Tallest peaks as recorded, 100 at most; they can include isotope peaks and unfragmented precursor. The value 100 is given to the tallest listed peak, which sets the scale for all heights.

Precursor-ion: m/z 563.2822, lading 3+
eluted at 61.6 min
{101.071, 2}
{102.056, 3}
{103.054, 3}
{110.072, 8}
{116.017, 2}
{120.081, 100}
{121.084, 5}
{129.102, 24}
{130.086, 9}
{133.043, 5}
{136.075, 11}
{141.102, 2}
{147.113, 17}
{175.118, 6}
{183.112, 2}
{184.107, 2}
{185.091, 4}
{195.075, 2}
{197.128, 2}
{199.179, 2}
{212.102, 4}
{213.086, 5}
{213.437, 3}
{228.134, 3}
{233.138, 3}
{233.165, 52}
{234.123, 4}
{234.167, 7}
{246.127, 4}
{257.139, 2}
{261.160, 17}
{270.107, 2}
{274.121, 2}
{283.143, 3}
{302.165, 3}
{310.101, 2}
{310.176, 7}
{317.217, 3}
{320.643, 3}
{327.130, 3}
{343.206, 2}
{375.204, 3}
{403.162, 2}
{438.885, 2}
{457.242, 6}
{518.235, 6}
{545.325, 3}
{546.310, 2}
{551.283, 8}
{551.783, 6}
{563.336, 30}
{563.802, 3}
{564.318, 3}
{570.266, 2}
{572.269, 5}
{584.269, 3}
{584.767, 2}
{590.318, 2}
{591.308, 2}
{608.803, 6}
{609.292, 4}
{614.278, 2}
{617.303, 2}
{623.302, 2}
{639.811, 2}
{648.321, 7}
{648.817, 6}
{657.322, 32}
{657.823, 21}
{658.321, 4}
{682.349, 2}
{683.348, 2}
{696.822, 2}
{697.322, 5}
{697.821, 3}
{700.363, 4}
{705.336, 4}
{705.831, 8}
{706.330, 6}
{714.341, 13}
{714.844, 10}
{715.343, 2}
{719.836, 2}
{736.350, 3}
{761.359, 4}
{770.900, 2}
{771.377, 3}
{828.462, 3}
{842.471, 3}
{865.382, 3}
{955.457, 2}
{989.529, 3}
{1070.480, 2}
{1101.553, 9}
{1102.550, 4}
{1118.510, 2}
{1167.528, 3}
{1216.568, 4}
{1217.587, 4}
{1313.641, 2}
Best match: FLNPDGSEKKDFYK
Estimated probability: 0.99
Other possibilities: none in contention
Calculated mass: 1686.8253 Da
Mass error: -0.3 ppm
Explained intensity: 72%
Bonds covered: 11 of 13
Protein: Prostacyclin synthase (Ptgis, O35074)
Position in protein: 410-423
Order taken from the database: G6-E8
Fragment assignments: 147.113 y1+ +K, 310.176 y2+ +Y, 457.242 y3+ +F, 572.269 y4+ +D, 700.363 y5+ +K, 828.462 y6+ +K, 1101.553 y9+ +GSE, 551.283 y9++, 1216.568 y10+ +D, 608.803 y10++, 1313.641 y11+ +P, 657.322 y11++, 714.341 y12++ +N, 770.900 y13++ +L, 261.160 b2+ +FL, 375.204 b3+ +N, 771.377 b13++, 129.102 y1-H2O+, 130.086 y1-NH3+, 682.349 y5-H2O+, 683.348 y5-NH3+, 648.321 y11-H2O++, 705.336 y12-H2O++, 705.831 y12-NH3++, 570.266 b5-NH3+, 233.165 a2+, 184.107 NP-CO internal, 185.091 PD-CO internal, 212.102 NP internal, 213.086 PD internal, 228.134 LN internal, 270.107 PDG internal, 327.130 NPD internal, 614.278 PDGSEK internal, 102.056 immonium E, 120.081 immonium F, 136.075 immonium Y, 121.084 immonium F isotope, 234.167 a2+ isotope, 551.783 y9++ isotope, 648.817 y11-H2O++ isotope, 657.823 y11++ isotope, 658.321 y11++ 2nd isotope, 706.330 y12-NH3++ isotope, 714.844 y12++ isotope, 715.343 y12++ 2nd isotope, 1102.550 y9+ isotope

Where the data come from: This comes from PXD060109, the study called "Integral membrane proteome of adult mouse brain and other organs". Sample organism: Mus musculus. Conditions of this sample: genotype: wild type; material: bladder; extract: integral membrane fraction (carbonate-extracted); time: adult. Proteolysis was carried out with trypsin.